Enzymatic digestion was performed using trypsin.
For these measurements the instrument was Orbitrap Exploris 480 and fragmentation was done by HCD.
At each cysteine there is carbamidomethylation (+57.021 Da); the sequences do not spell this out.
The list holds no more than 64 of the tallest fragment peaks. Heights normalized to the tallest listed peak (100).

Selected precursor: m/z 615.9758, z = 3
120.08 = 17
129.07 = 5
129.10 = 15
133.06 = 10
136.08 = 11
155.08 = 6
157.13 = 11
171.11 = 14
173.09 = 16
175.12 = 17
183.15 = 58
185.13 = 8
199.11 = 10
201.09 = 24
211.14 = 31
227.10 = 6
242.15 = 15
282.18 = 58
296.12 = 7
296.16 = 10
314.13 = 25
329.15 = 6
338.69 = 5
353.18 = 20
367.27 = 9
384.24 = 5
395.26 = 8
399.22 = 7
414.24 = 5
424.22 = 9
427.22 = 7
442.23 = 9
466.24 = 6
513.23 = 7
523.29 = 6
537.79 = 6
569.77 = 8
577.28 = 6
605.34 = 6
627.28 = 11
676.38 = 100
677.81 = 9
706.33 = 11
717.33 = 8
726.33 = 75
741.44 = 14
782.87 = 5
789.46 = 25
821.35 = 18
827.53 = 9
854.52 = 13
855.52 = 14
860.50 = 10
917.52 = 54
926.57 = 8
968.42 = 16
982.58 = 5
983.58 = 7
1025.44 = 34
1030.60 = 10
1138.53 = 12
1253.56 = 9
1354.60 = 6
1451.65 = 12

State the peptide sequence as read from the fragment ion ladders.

Converting the precursor at m/z 615.9758 (3+) to neutral mass gives 1844.906 Da.

The y-ion series, read from the C-terminus, with a start of 19.018 (water plus a proton):
y1 175.12: +156.10 = R
y 577.28: +402.16 = residues left unassigned
y 706.33: +129.05 = E
y 821.35: +115.02 = D
y 968.42: +147.07 = F
y 1025.44: +57.02 = G
y 1138.53: +113.09 = L/I
y 1253.56: +115.03 = D
y 1354.60: +101.04 = T
y 1451.65: +97.05 = P
From the final y ion to the whole peptide (MH+): 394.26 = residues left unassigned

b series read N-terminus first; origin at a proton (1.007):
b2 211.14: +210.13 = a gap that may be L/I + P (this step gives no order)
b3 282.18: +71.04 = A
b4 395.26: +113.08 = L/I

From these steps alone: <210.13>ALPTDLGFDE<402.16>R. Each L may be isoleucine.

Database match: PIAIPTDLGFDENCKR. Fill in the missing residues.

The gap of 210.13 is PI, calculated 210.137.
The gap of 402.16 is NC[+57.0215]K, calculated 402.169.
Whole peptide: calculated 1844.909 Da, measured 1844.906.

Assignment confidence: 99%
Ion assignments: 175.12 -> y1 +R | 577.28 -> y4 +NCK | 706.33 -> y5 +E | 821.35 -> y6 +D | 968.42 -> y7 +F | 1025.44 -> y8 +G | 513.23 -> y8++ | 1138.53 -> y9 +L | 569.77 -> y9++ | 1253.56 -> y10 +D | 627.28 -> y10++ | 1354.60 -> y11 +T | 677.81 -> y11++ | 1451.65 -> y12 +P | 726.33 -> y12++ | 782.87 -> y13++ +I | 211.14 -> b2 +PI | 282.18 -> b3 +A | 395.26 -> b4 +I | 717.33 -> y12-H2O++ | 183.15 -> a2 | 367.27 -> a4 | 157.13 -> int IA-CO | 171.11 -> int LG | 185.13 -> int IA | 199.11 -> int PT | 296.12 -> int PTD-H2O | 314.13 -> int PTD | 427.22 -> int IPTD | 120.08 -> Imm-F